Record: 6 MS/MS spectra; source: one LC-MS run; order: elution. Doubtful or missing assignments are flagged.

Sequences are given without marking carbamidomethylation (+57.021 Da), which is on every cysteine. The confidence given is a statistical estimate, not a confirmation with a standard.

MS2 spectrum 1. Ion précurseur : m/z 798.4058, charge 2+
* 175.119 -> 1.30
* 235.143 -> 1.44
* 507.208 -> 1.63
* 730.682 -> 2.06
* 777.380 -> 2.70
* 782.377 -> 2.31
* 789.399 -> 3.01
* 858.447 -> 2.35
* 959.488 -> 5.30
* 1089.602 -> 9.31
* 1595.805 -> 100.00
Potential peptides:
#1 YVEDITSTNRIER [tentative, 60%]
Explained peaks:
1595.805,p
1089.602,y9
959.488,y8-NH3
789.399,p-H2O^2+
858.447,y7-NH3
507.208,b4
235.143,a2
175.119,y1

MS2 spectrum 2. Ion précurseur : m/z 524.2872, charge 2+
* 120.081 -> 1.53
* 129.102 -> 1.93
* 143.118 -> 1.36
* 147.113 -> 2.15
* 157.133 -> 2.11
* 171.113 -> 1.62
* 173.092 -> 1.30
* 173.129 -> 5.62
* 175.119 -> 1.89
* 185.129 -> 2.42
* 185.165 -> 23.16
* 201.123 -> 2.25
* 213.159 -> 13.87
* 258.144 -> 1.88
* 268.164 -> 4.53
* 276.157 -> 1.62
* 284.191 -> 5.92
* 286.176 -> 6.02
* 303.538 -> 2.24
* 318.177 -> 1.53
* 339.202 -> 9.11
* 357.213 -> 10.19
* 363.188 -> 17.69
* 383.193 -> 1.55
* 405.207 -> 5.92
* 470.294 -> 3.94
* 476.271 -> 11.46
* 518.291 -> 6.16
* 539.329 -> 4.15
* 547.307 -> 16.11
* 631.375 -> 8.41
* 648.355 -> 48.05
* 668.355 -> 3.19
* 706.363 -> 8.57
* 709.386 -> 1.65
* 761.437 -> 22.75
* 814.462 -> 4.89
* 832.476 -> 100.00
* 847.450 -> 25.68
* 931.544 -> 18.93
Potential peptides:
#1 SLSELISGGGK [good, 90%]
PTMs: none
Matched intensity: 14%
Cleavages seen: 6 of 10
Order not fixed by the main ion series: S1-L2, S3-E4
Explained peaks:
847.450,y9
631.375,y7
518.291,y6
405.207,y5
173.129,a2
201.123,b2
147.113,y1
129.102,y1-H2O
318.177,y4
Likely co-fragmented peptide: IVAITALSEK, 2+, precursor 522.82. Ions: b2 213.159, y2 276.157, y3 363.188, y4 476.271, y5 547.307, y6 648.355, y7 761.437, y8 832.476, y9 931.544

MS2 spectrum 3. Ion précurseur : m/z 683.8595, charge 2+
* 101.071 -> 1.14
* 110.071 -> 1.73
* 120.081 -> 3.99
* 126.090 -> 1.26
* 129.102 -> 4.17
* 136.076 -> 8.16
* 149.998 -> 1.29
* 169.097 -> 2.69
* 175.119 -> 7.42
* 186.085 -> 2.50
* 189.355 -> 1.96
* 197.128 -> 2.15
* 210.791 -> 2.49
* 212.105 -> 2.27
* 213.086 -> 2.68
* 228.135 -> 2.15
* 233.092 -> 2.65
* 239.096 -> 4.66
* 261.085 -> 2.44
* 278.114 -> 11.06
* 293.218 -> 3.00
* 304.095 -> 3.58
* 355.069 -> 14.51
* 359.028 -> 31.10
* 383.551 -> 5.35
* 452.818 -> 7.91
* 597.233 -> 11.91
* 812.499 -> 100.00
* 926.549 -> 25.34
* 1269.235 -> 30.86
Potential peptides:
#1 YNYNPAISGVIR [good, 90%]
PTMs: none
Matched intensity: 53%
Cleavages seen: 4 of 11
Order not fixed by the main ion series: Y1-N2, P5-I11
Explained peaks:
812.499,y8
926.549,y9
278.114,b2
136.076,Imm-Y
175.119,y1
169.097,internal PA
261.085,b2-NH3
212.105,internal NP

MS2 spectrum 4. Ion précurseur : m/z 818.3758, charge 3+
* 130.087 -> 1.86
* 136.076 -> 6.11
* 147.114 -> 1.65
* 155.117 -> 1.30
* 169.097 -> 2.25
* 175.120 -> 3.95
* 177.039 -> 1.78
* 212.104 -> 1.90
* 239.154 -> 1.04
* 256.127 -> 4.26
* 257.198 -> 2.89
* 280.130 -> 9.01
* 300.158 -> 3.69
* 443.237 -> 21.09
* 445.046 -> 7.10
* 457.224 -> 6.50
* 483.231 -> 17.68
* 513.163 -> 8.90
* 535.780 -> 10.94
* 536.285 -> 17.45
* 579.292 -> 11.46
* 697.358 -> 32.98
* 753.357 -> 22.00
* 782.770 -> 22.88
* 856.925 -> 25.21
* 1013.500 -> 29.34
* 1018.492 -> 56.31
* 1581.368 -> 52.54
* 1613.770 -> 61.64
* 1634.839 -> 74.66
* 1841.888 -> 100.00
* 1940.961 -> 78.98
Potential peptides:
#1 DSYM(+15.99)VEVEVAEDEPEDVAVRR [good, 90%]
PTMs: oxidation on M4
Matched intensity: 43%
Cleavages seen: 6 of 20
Order not fixed by the main ion series: D1-M4, E8-D12, E13-R20
Explained peaks:
1841.888,y16
1940.961,y17
1613.770,y14
856.925,y15^2+
535.780,y9^2+
513.163,b4
136.076,Imm-Y
175.120,y1
300.158,internal EVA

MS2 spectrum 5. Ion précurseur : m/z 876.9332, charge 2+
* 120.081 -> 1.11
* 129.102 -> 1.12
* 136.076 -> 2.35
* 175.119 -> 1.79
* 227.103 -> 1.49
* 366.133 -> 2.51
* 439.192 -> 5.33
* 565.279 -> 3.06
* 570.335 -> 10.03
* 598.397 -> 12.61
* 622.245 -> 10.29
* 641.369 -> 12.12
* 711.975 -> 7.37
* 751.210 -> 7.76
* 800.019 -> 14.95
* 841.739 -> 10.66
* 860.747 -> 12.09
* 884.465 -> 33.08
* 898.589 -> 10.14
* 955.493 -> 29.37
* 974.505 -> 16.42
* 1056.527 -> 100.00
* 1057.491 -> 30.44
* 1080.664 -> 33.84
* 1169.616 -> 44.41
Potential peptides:
#1 FSYDALTANEAPGLQR [good, 90%]
PTMs: none
Matched intensity: 57%
Cleavages seen: 7 of 15
Order not fixed by the main ion series: F1-A5, N9-E10, P12-Q15
Explained peaks:
1056.527,y10
1169.616,y11
884.465,y8
955.493,y9
641.369,y6
570.335,y5
136.076,Imm-Y
175.119,y1
120.081,Imm-F

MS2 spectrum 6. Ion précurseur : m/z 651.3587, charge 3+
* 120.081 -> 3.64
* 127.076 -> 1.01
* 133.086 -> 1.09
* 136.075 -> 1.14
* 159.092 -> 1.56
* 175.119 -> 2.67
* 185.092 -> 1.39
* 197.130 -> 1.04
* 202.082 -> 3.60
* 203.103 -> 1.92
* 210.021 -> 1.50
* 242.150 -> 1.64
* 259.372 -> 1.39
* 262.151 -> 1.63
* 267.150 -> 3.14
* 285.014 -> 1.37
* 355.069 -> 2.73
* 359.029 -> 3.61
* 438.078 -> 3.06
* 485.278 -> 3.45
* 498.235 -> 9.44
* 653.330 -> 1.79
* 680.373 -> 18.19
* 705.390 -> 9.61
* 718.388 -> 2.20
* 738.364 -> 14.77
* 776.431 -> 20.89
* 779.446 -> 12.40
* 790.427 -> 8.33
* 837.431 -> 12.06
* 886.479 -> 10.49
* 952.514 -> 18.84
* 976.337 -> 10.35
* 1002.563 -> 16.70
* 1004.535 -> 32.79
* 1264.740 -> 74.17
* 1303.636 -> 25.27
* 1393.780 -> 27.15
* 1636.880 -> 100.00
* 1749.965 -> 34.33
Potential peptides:
#1 TTLGWEPVVPLREGLER [good, 90%]
PTMs: none
Matched intensity: 55%
Cleavages seen: 7 of 16
Order not fixed by the main ion series: P7-V9, P10-E16
Explained peaks:
1636.880,y14
1264.740,y11
1749.965,y15
1393.780,y12
952.514,y8-NH3
790.427,y13^2+
485.278,y8^2+
175.119,y1
203.103,b2
159.092,Imm-W
185.092,b2-H2O
197.130,internal PV

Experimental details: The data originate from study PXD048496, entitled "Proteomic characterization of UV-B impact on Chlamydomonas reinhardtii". This sample is of Chlamydomonas reinhardtii origin. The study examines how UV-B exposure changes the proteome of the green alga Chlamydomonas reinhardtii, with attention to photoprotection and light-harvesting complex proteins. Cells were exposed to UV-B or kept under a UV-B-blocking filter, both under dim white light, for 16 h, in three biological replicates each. Conditions of this sample: material: cells, membrane-enriched pellet; treatment: control (UV-B blocked); time: 16 h; medium: High Salt Medium. Digestion enzyme: trypsin. The mass spectrometer used for acquisition was Q Exactive HF.